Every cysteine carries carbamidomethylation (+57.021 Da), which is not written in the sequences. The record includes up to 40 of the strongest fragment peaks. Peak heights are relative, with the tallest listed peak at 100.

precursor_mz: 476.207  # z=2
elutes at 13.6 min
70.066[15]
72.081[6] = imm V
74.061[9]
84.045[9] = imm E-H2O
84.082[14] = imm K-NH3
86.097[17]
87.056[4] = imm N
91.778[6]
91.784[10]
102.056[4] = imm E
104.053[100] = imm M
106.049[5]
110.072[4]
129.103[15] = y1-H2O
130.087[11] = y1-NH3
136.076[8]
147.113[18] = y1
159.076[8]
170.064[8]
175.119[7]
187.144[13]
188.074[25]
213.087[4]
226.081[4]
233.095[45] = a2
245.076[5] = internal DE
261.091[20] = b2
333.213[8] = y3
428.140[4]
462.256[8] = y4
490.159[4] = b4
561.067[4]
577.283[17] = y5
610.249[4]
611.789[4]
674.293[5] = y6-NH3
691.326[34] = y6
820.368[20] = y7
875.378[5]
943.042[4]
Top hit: MENDESVK (high, 99%)
Modifications: none
Elemental formula: C37H62N10O17S
Calculated mass: 950.4015 Da
Protein's organism: Mus musculus
Precursor neutral mass: 950.399 Da

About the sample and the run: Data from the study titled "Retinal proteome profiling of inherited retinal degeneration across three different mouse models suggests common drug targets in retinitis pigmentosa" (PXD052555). Sample origin: Mus musculus. Conditions of this sample: material: retina; genotype: Pde6b rd10 homozygous; health: retinitis pigmentosa model; time: postnatal day 38; setting: dark rearing to postnatal day 28, then cyclic light rearing for 9 days; sex: male. enzyme=trypsin. The fragmentation method was HCD, and the measurements were made on Q Exactive.